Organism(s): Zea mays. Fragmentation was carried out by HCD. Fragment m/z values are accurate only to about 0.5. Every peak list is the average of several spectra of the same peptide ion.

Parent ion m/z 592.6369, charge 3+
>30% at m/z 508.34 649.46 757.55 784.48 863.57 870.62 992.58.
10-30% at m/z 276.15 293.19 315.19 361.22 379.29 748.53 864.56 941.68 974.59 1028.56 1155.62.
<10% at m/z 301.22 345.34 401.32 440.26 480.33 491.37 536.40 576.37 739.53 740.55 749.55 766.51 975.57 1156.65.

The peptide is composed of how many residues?
The peptide is 15 residues long.

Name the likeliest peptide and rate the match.
1) HIQEIYEDVNAFGLK: very strong

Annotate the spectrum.
361.22 b3-H2O+, 379.29 b3+, 480.33 a4+, 491.37 b4-NH3+, 508.34 b4+, 649.46 y6+, 748.53 y7+, 749.55 y7+ isotope, 766.51 b6-H2O+, 784.48 b6+, 863.57 y8+, 864.56 y8+ isotope, 974.59 y9-H2O+, 975.57 y9-H2O+ isotope, 992.58 y9+, 1028.56 b8+, 1155.62 y10+, 1156.65 y10+ isotope

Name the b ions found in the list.
b3, b4, b6 and b8.